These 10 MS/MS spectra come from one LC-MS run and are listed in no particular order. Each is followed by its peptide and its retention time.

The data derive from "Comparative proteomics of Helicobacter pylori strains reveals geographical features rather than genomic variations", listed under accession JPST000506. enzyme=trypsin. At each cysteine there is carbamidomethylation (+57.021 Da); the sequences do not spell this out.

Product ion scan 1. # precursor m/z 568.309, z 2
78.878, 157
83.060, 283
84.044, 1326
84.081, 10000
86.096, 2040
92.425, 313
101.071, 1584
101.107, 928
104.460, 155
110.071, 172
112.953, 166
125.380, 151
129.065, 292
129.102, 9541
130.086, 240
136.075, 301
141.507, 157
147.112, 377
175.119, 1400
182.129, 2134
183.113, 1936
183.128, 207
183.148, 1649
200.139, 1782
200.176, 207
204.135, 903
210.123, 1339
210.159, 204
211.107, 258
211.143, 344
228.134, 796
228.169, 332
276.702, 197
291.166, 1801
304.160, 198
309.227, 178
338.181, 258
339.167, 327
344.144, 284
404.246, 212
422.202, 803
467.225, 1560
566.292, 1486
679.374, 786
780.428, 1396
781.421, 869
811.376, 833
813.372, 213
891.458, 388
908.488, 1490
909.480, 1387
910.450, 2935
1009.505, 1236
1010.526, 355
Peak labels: [(84.044, "Imm-E-H2O"), (86.096, "Imm-L/I"), (101.071, "a1"), (136.075, "Imm-Y"), (175.119, "y1"), (200.139, "a2"), (210.123, "b2-H2O"), (211.107, "b2-NH3"), (228.134, "b2"), (304.160, "y2"), (338.181, "b3-H2O"), (339.167, "b3-NH3"), (467.225, "y3"), (566.292, "y4"), (679.374, "y5"), (780.428, "y6"), (891.458, "y7-NH3"), (908.488, "y7")]
Candidate: QVQTLVYER
Conf.: secure
RT (min): 82.2

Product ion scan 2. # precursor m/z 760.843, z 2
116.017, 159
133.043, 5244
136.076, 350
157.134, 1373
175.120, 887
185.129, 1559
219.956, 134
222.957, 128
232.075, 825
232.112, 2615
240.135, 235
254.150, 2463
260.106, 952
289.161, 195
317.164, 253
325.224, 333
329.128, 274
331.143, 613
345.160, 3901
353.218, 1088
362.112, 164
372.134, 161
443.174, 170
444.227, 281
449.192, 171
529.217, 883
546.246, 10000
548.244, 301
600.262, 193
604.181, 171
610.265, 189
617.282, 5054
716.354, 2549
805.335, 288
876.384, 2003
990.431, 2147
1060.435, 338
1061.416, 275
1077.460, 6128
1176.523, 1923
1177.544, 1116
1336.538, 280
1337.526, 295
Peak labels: [(133.043, "Imm-C(cam)"), (157.134, "a2"), (175.120, "y1"), (185.129, "b2"), (232.075, "internal AC"), (232.112, "internal CV-CO"), (260.106, "internal CV"), (289.161, "y2"), (317.164, "a3"), (329.128, "internal APC"), (331.143, "internal ACV"), (345.160, "b3"), (362.112, "internal SNC"), (372.134, "internal PCN"), (443.174, "internal APCN"), (444.227, "b4"), (449.192, "y3"), (529.217, "y4-NH3"), (546.246, "y4"), (600.262, "y5-NH3"), (617.282, "y5"), (716.354, "y6"), (805.335, "b7"), (876.384, "y7"), (990.431, "y8"), (1060.435, "y9-NH3"), (1077.460, "y9"), (1176.523, "y10")]
Candidate: IACVSNCVAPCNR
Conf.: secure
RT (min): 54.4

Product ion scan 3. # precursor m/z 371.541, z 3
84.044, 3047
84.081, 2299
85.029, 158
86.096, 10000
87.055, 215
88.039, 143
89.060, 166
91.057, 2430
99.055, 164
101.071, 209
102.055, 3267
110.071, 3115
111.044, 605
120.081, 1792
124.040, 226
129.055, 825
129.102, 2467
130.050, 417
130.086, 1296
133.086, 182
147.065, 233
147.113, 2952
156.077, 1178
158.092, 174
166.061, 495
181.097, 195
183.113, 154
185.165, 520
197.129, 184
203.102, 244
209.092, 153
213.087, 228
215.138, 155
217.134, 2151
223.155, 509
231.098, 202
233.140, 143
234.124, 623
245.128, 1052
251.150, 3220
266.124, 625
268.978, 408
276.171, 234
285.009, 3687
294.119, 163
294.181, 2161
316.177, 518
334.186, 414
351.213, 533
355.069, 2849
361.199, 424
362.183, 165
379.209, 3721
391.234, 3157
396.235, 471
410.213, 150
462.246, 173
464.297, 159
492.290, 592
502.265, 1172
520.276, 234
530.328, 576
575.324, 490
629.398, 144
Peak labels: [(84.044, "Imm-E-H2O"), (84.081, "Imm-K-NH3"), (86.096, "Imm-L/I"), (101.071, "Imm-Q"), (102.055, "Imm-E"), (110.071, "Imm-H"), (120.081, "Imm-F"), (129.102, "y1-H2O"), (130.086, "y1-NH3"), (147.113, "y1"), (197.129, "internal IT-H2O"), (203.102, "internal TE-CO"), (213.087, "internal TE-H2O"), (215.138, "internal IT"), (217.134, "internal PF-CO"), (223.155, "a2"), (231.098, "internal TE"), (233.140, "b2-H2O"), (245.128, "internal PF"), (251.150, "b2"), (266.124, "internal HQ"), (276.171, "y2-H2O"), (294.181, "y2"), (351.213, "a3"), (361.199, "b3-H2O"), (362.183, "b3-NH3"), (379.209, "b3"), (391.234, "y3"), (464.297, "a4"), (492.290, "b4"), (502.265, "y4-H2O"), (520.276, "y4"), (575.324, "b5-H2O")]
Candidate: LHQITEPFK
Conf.: secure
RT (min): 82.2

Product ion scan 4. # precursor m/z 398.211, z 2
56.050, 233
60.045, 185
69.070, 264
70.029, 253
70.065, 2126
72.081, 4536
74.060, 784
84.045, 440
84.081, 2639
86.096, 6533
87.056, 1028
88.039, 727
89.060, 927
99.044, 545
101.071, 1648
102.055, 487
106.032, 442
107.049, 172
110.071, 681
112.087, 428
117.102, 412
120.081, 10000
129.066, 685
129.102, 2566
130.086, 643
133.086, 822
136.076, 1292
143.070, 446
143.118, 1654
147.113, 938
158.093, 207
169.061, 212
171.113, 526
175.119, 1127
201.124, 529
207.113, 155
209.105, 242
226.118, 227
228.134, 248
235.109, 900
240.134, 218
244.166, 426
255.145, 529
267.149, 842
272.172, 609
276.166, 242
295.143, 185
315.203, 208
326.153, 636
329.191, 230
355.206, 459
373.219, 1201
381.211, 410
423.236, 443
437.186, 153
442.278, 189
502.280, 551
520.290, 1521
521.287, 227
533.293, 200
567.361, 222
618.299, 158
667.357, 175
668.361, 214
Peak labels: [(70.065, "Imm-P"), (74.060, "Imm-T"), (101.071, "a2"), (112.087, "Imm-R-NH3"), (120.081, "Imm-F"), (129.066, "b2"), (158.093, "y1-NH3"), (175.119, "y1"), (255.145, "y2-NH3"), (272.172, "y2"), (355.206, "y3-H2O"), (373.219, "y3"), (502.280, "y4-H2O"), (520.290, "y4"), (667.357, "y5")]
Candidate: GAFFTPR
Conf.: secure
RT (min): 102.5

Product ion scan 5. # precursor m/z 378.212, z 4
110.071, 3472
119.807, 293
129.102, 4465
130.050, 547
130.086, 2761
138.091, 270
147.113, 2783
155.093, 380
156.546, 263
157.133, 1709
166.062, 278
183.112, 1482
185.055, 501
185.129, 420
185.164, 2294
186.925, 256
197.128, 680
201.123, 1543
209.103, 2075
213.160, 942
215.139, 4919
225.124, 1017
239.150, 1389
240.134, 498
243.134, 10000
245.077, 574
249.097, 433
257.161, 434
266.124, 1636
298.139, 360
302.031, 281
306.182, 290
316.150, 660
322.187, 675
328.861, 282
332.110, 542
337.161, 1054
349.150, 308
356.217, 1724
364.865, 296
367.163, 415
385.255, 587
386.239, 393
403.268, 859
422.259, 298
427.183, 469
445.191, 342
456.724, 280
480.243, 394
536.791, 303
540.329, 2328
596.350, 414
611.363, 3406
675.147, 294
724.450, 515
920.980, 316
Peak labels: [(110.071, "Imm-H"), (129.102, "y1-H2O"), (130.086, "y1-NH3"), (147.113, "y1"), (157.133, "internal LA-CO"), (183.112, "internal LS-H2O"), (185.129, "internal LA"), (185.164, "internal VL-CO"), (201.123, "internal LS"), (209.103, "internal AH"), (213.160, "internal VL"), (215.139, "a2"), (225.124, "b2-H2O"), (243.134, "b2"), (245.077, "internal DE"), (257.161, "internal QK"), (266.124, "internal HQ"), (298.139, "internal LSD-H2O"), (306.182, "y5 2+"), (316.150, "internal LSD"), (322.187, "internal LAH"), (332.110, "internal SDE"), (337.161, "internal AHQ"), (356.217, "b3"), (385.255, "y3-H2O"), (386.239, "y3-NH3"), (403.268, "y3"), (445.191, "internal ELSD"), (540.329, "y4"), (611.363, "y5"), (724.450, "y6")]
Candidate: IELSDEVLAHQKK
Conf.: secure
RT (min): 101.8

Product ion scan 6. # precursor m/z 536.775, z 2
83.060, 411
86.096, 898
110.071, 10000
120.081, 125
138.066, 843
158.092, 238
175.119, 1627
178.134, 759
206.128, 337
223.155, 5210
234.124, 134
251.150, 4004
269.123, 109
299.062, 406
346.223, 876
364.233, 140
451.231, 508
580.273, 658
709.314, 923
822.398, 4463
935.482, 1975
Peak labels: [(86.096, "Imm-L/I"), (110.071, "Imm-H"), (120.081, "Imm-F"), (158.092, "y1-NH3"), (175.119, "y1"), (223.155, "a2"), (251.150, "b2"), (346.223, "b3-H2O"), (364.233, "b3"), (451.231, "y3"), (580.273, "y4"), (709.314, "y5"), (822.398, "y6"), (935.482, "y7")]
Candidate: HLLEEFER
Conf.: secure
RT (min): 119.3

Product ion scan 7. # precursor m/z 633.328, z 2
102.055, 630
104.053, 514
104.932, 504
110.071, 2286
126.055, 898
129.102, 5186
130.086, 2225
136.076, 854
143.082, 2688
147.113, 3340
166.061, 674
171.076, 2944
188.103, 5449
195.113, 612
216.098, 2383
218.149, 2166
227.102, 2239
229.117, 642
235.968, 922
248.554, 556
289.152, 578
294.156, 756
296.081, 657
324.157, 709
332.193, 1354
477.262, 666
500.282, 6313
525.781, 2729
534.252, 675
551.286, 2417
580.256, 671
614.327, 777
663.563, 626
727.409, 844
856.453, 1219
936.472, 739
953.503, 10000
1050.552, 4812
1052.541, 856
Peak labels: [(102.055, "Imm-E"), (129.102, "y1-H2O"), (130.086, "y1-NH3"), (147.113, "y1"), (188.103, "a2"), (195.113, "internal PP"), (216.098, "b2"), (218.149, "y2"), (227.102, "internal PE"), (324.157, "internal PPE"), (332.193, "y3"), (477.262, "y9 2+"), (500.282, "y5"), (525.781, "y10 2+"), (551.286, "internal PPELN"), (614.327, "y6"), (727.409, "y7"), (856.453, "y8"), (936.472, "y9-NH3"), (953.503, "y9"), (1050.552, "y10")]
Candidate: NTPPELNPANAK
Conf.: secure
RT (min): 49.9

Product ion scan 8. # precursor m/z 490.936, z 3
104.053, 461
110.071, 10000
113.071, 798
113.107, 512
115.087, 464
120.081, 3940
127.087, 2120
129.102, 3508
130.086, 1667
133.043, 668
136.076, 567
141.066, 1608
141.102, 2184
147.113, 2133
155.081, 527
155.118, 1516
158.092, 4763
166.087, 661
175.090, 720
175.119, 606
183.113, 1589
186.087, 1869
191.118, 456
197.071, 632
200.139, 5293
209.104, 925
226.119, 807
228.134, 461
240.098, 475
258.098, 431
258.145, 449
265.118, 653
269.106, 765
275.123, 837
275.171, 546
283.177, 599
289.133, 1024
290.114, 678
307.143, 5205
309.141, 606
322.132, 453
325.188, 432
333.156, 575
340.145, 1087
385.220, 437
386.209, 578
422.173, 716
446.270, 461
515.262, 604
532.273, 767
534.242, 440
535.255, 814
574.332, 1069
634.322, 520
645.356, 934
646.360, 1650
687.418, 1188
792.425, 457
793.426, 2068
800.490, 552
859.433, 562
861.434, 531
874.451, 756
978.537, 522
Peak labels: [(110.071, "Imm-H"), (158.092, "y1-NH3"), (175.119, "y1"), (275.123, "b2"), (446.270, "y4"), (534.242, "b5"), (574.332, "y5"), (687.418, "y6"), (800.490, "y7")]
Candidate: HHSATHLLQSALR
Conf.: secure
RT (min): 40.1

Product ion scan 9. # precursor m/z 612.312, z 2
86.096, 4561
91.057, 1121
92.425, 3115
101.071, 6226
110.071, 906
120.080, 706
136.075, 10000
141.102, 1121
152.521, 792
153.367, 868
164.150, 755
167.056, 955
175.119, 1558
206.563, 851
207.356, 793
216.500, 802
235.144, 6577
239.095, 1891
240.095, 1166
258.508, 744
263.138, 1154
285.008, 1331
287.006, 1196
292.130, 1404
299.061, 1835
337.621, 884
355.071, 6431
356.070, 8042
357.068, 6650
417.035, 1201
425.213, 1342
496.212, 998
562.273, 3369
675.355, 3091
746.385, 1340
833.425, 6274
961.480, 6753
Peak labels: [(86.096, "Imm-L/I"), (101.071, "Imm-Q"), (110.071, "Imm-H"), (136.075, "Imm-Y"), (175.119, "y1"), (235.144, "a2"), (263.138, "b2"), (292.130, "internal YQ"), (425.213, "y3"), (562.273, "y4"), (675.355, "y5"), (746.385, "y6"), (833.425, "y7"), (961.480, "y8")]
Candidate: VYQSALHSYR
Conf.: secure
RT (min): 34.7

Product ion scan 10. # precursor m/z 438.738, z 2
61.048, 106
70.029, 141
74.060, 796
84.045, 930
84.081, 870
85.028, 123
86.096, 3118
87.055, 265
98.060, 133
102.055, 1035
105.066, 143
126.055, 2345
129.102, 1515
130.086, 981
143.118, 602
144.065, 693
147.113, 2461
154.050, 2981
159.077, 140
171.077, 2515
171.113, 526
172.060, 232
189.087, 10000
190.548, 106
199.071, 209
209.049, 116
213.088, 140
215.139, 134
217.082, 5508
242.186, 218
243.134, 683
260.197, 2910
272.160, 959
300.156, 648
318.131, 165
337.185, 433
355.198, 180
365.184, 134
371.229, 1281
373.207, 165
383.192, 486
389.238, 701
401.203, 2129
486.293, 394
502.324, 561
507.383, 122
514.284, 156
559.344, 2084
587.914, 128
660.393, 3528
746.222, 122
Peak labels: [(74.060, "Imm-T"), (84.045, "Imm-E-H2O"), (84.081, "Imm-K-NH3"), (86.096, "Imm-L/I"), (102.055, "Imm-E"), (129.102, "y1-H2O"), (130.086, "y1-NH3"), (143.118, "internal GI-CO"), (147.113, "y1"), (159.077, "internal TG"), (171.113, "internal GI"), (189.087, "a2"), (199.071, "b2-H2O"), (215.139, "internal IE-CO"), (217.082, "b2"), (242.186, "y2-H2O"), (243.134, "internal IE"), (260.197, "y2"), (272.160, "internal TGI"), (300.156, "internal GIE"), (318.131, "b3"), (371.229, "y3-H2O"), (389.238, "y3"), (401.203, "internal ETGI"), (502.324, "y4"), (559.344, "y5"), (660.393, "y6")]
Candidate: SETGIEIK
Conf.: secure
RT (min): 35.9